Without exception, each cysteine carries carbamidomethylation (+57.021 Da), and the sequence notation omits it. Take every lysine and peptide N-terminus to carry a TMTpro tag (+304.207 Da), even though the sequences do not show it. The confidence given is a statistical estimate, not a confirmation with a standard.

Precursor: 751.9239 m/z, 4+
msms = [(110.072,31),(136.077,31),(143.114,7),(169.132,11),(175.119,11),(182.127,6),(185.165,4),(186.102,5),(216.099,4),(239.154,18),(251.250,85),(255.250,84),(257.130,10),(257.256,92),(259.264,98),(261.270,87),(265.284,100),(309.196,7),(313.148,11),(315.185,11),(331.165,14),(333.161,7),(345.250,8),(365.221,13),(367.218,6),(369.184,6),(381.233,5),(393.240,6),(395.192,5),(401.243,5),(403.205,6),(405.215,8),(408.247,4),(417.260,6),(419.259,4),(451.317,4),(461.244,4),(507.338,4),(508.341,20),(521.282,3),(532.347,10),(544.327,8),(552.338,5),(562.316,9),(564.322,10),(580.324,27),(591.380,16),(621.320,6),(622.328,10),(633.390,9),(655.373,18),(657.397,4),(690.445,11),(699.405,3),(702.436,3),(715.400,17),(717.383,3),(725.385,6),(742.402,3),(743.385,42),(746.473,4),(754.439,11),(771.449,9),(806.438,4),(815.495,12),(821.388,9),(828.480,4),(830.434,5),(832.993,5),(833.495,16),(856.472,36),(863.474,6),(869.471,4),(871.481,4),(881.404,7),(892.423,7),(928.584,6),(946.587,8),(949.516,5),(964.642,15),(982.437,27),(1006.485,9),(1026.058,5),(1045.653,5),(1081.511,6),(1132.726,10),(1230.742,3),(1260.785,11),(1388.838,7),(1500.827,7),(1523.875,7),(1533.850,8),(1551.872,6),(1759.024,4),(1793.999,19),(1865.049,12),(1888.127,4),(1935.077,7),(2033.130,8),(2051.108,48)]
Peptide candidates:
1. QKVPAQQLQEAGILSMEELQR: 0.90
PTMs: only the fixed ones
Precursor mass error: -0.2 ppm
Intensity explained: 9%
Bond coverage: 9 of 20
Stretches of unproven order: Q1-V3, P4-A5, L8-Q9, A11-L14, M16-Q20
Ions assigned: 175.119 y1, 403.205 y6(2+), 743.385 y13-H2O(2+), 815.495 b9(2+), 892.423 y7, 964.642 b3, 1132.726 b5, 1260.785 b6, 1388.838 b7, 1759.024 b10
Apparently also in the isolation window: NITLSLVANPSHLEAADPVVM(+15.99)GK (4+), giving 451.317 y1, 508.341 y2, 633.390 b3, 655.373 y3, 746.473 b4, 754.439 y4, 833.495 b5, 946.587 b6, 1045.653 b7, 1551.872 b12, 1793.999 b14, 2051.108 b17

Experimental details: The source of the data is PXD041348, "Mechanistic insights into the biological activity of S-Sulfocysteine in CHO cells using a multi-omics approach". The sample was obtained from Cricetulus griseus. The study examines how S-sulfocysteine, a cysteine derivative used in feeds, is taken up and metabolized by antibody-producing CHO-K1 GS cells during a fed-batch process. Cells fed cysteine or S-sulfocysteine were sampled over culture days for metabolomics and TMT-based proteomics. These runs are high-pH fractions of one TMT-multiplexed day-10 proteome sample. Recorded for this sample: run type: fraction series; strain: CHO-K1 GS; material: cells; extract: tryptic peptides, high pH reversed-phase fraction; fraction: fraction 3. The protease here was trypsin. Instrument used: timsTOF Pro.